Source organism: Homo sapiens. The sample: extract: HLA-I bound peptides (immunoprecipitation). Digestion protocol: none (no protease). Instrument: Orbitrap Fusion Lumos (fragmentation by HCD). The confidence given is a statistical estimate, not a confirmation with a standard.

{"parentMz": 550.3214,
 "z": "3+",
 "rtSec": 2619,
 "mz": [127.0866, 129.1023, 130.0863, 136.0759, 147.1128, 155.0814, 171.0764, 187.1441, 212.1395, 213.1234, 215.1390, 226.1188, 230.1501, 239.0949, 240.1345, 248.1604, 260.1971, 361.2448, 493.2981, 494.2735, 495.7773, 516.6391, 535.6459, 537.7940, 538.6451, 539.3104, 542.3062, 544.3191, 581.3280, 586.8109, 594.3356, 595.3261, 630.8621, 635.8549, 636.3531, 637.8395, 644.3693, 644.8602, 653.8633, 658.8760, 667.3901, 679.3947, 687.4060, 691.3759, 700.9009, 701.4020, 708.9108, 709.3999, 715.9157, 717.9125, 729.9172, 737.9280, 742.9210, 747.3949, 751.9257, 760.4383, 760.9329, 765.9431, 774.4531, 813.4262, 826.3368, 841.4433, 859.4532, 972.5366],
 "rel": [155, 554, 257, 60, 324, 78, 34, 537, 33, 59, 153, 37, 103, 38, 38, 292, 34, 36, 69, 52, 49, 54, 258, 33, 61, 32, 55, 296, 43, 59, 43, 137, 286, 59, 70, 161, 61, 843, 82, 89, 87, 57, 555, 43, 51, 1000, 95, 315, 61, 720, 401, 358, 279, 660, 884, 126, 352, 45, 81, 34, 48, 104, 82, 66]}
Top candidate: TLTFNRTRQAVITK - very high, 99%
PTMs: none | Formula: C72H125N23O21 | Bonds covered: 8 of 13 | Protein match: ATP synthase F(1) complex subunit gamma, mitochondrial (ATP5F1C, P36542) | Location: 272-285 | Organism: Homo sapiens
Explained peaks:
147.1128,y1
248.1604,y2
361.2448,y3
667.3901,y11^2
717.9125,y12^2
774.4531,y13^2
516.6391,y13^3
215.1390,b2
495.7773,b8^2
595.3261,b10^2
644.8602,b11^2
701.4020,b12^2
751.9257,b13^2
129.1023,y1-H2O
130.0863,y1-NH3
230.1501,y2-H2O
658.8760,y11-NH3^2
708.9108,y12-H2O^2
709.3999,y12-NH3^2
765.9431,y13-NH3^2
972.5366,b8-H2O
586.8109,b10-NH3^2
635.8549,b11-H2O^2
742.9210,b13-H2O^2
187.1441,a2
544.3191,precursor-H2O^3
636.3531,b11-H2O^2 iso1